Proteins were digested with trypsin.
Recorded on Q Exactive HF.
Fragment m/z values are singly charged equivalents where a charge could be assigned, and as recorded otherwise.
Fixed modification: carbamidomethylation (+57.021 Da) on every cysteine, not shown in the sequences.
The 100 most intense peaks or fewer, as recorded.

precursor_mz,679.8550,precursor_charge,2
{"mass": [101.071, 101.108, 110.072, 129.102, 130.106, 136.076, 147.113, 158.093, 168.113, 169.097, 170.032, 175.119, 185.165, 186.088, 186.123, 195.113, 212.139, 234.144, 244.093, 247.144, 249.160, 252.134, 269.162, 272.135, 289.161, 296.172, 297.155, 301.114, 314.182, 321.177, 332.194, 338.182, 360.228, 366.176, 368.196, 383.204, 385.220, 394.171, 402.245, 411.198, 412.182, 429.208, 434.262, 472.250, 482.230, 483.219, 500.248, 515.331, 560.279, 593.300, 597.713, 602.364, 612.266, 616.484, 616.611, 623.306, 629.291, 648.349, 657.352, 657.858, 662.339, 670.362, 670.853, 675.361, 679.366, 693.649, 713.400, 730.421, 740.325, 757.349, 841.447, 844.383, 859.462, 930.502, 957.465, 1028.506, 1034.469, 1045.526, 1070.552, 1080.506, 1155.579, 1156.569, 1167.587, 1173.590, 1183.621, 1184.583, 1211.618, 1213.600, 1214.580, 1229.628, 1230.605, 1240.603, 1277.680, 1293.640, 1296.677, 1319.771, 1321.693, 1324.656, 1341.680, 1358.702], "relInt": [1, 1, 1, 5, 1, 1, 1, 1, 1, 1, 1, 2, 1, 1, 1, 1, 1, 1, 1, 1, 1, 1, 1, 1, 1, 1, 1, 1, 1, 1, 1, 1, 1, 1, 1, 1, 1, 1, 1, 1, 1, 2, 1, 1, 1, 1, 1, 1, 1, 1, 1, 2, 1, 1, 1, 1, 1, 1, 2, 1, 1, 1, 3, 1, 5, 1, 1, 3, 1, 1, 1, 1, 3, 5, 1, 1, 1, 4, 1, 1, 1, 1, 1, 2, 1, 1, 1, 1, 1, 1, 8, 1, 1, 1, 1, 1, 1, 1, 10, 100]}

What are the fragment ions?
y1 at 175.119, y2 at 289.161, y3 at 402.245, y4 at 515.331, y5 at 602.364, y6 at 730.421, y7 at 859.462, y8 at 930.502, y9 at 1045.526, y10 at 1173.590, y11 at 1230.605, b2 at 186.123, b3 at 314.182, b4 at 429.208, b5 at 500.248, b6 at 629.291, b7 at 757.349, b8 at 844.383, b9 at 957.465, b10 at 1070.552, b11 at 1184.583, y1-NH3 at 158.093, y2-NH3 at 272.135, y3-NH3 at 385.220, y6-NH3 at 713.400, y7-H2O at 841.447, y9-NH3 at 1028.506, y10-H2O at 1155.579, y10-NH3 at 1156.569, b2-H2O at 168.113, b2-NH3 at 169.097, b3-H2O at 296.172, b3-NH3 at 297.155, b4-H2O at 411.198, b4-NH3 at 412.182, b5-H2O at 482.230, b5-NH3 at 483.219, b6-NH3 at 612.266, b7-NH3 at 740.325, a1 at 101.108, a5 at 472.250, precursor-H2O++ at 670.853, precursor at 1358.702, internal GQD at 301.114, immonium Q at 101.071

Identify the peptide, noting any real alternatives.
1) KGQDAEQSLLNR - 99%